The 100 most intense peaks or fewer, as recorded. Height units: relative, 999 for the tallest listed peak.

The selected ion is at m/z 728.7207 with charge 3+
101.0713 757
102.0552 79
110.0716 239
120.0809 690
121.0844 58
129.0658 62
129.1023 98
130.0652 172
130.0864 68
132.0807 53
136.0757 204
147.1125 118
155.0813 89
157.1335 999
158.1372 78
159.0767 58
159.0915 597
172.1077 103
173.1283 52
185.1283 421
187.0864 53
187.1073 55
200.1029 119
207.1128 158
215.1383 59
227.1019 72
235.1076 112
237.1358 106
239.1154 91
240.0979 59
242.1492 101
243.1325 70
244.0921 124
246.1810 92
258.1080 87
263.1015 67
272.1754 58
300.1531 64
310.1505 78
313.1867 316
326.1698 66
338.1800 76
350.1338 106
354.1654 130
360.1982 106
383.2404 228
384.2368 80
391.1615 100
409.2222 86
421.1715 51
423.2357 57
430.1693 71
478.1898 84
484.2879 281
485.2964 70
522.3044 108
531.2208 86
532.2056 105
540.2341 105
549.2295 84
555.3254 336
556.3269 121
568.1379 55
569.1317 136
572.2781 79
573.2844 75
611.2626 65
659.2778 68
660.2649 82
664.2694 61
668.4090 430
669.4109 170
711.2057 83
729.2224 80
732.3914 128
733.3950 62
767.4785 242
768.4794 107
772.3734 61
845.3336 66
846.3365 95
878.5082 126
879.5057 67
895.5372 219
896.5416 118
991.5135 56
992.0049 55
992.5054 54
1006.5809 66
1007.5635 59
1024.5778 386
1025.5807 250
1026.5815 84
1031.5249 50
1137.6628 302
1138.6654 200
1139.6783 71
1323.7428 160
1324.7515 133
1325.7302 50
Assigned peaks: 147.1125 y1 +K | 246.1810 y2 +V | 383.2404 y3 +H | 484.2879 y4 +T | 555.3254 y5 +A | 668.4090 y6 +L | 767.4785 y7 +V | 895.5372 y8 +Q | 1024.5778 y9 +E | 1137.6628 y10 +L | 1323.7428 y11 +W | 185.1283 b2 +AL | 313.1867 b3 +Q | 129.1023 y1-H2O | 130.0864 y1-NH3 | 878.5082 y8-NH3 | 991.5135 y17-H2O²⁺ | 157.1335 a2 | 159.0767 internal AS | 172.1077 internal QA-CO | 200.1029 internal QA | 207.1128 internal SF-CO | 215.1383 internal LE-CO | 235.1076 internal SF | 237.1358 internal HV | 239.1154 internal TH | 240.0979 internal EQ-H2O | 242.1492 internal LQ | 243.1325 internal LE | 244.0921 internal DQ | 258.1080 internal EQ | 263.1015 internal FD | 310.1505 internal ATH | 338.1800 internal THV | 350.1338 internal SFD | 391.1615 internal FDQ | 409.2222 internal ATHV | 421.1715 internal ASFD | 423.2357 internal LATH | 430.1693 internal DQW | 478.1898 internal SFDQ | 101.0713 immonium Q | 102.0552 immonium E | 110.0716 immonium H | 120.0809 immonium F | 159.0915 immonium W | 121.0844 immonium F 13C | 158.1372 a2 13C | 556.3269 y5 13C | 669.4109 y6 13C | 768.4794 y7 13C | 879.5057 y8-NH3 13C | 896.5416 y8 13C | 1025.5807 y9 13C | 1026.5815 y9 13C2 | 1138.6654 y10 13C | 1139.6783 y10 13C2 | 1324.7515 y11 13C
Best hit: ALQASFDQWLEQVLATHVK (99%)
Elemental formula: C100H154N26O29 | Calculated mass: 2183.1375 Da | Intensity explained: 76% | Cleavages seen: 13 of 18 | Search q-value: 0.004 | Protein: Aluminum tubes, isoform G (alt, Q960Y8) | Position in protein: 732-750 | Organism: Drosophila melanogaster | Termini: one end was not made by the enzyme | Order not shown by the fragments: A1-L2, A4-Q8

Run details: In terms of species, the sample is from Drosophila melanogaster. The protease used was trypsin. Spectra were recorded on Q Exactive using HCD fragmentation.